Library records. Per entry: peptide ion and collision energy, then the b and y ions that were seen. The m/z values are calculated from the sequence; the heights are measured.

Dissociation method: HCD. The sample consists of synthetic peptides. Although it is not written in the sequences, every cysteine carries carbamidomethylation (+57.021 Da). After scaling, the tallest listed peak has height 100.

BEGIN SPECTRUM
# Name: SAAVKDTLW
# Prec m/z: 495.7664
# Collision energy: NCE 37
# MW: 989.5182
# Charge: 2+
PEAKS
  m=159.076 h=100 [b2]
  m=205.097 h=92 [y1]
  m=230.114 h=80 [b3]
  m=318.181 h=9 [y2]
  m=329.182 h=18 [b4]
  m=457.277 h=3 [b5]
  m=572.304 h=18 [b6]
  m=662.351 h=27 [y5]
  m=673.352 h=26 [b7]
  m=761.419 h=9 [y6]
  m=786.436 h=8 [b8]
  m=832.456 h=11 [y7]
END SPECTRUM

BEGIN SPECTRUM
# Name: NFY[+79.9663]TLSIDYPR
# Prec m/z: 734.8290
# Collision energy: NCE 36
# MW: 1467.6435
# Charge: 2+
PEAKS
  m=175.119 h=22 [y1]
  m=262.119 h=30 [b2]
  m=272.172 h=35 [y2]
  m=435.235 h=100 [y3]
  m=505.148 h=11 [b3]
  m=550.262 h=29 [y4]
  m=606.196 h=3 [b4]
  m=663.346 h=23 [y5]
  m=750.378 h=85 [y6]
  m=863.462 h=36 [y7]
  m=964.510 h=62 [y8]
  m=1207.539 h=38 [y9]
END SPECTRUM

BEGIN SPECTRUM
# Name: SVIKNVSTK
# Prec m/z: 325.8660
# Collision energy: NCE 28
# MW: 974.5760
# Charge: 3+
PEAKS
  m=147.113 h=70 [y1]
  m=187.108 h=26 [b2]
  m=248.160 h=23 [y2]
  m=300.192 h=2 [b3]
  m=335.193 h=57 [y3]
  m=338.703 h=32 [y6(2+)]
  m=395.245 h=38 [y7(2+)]
  m=434.261 h=19 [y4]
  m=444.779 h=3 [y8(2+)]
  m=542.330 h=12 [b5]
  m=548.304 h=100 [y5]
  m=676.399 h=86 [y6]
  m=789.483 h=3 [y7]
END SPECTRUM